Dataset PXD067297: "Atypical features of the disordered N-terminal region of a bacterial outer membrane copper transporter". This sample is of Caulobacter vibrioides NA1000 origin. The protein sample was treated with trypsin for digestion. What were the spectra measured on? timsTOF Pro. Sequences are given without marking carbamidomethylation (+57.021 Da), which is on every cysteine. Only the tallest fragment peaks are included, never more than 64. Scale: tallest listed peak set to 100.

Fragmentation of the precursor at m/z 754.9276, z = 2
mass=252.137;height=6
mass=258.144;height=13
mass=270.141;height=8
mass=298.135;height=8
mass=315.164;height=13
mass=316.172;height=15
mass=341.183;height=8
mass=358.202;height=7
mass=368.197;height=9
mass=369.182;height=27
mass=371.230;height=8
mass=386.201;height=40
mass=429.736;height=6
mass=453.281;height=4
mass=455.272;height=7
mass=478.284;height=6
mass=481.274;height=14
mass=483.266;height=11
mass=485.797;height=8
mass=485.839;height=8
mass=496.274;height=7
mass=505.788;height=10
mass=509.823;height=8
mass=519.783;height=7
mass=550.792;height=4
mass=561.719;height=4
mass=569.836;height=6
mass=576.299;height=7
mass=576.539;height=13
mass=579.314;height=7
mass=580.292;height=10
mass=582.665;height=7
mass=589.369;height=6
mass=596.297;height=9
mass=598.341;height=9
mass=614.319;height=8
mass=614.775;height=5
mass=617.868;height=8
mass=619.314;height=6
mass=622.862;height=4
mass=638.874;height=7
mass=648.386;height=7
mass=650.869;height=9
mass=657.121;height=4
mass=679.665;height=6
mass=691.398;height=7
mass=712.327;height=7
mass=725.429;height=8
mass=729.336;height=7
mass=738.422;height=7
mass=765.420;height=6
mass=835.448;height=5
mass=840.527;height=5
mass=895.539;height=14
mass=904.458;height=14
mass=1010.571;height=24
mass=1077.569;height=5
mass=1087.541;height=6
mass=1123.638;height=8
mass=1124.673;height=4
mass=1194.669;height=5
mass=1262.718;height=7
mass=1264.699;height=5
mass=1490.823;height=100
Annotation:
m/z 258.144: internal SVA
m/z 298.135: b3-NH3
m/z 315.164: b3
m/z 368.197: b4-H2O
m/z 369.182: b4-NH3
m/z 371.230: internal SVAI
m/z 386.201: b4
m/z 481.274: b5-H2O
m/z 505.788: y10²⁺
m/z 596.297: b6-H2O
m/z 614.319: b6
m/z 638.874: y13-NH3²⁺
m/z 725.429: y7
m/z 895.539: y9
m/z 904.458: b9-NH3
m/z 1010.571: y10
m/z 1077.569: b11
m/z 1123.638: y11
m/z 1194.669: y12
Top candidate: QSVAIN(+0.98)GIHGVALTK
Confidence: 80%
Alternative assignments: none close
Precursor neutral mass: 1507.841 Da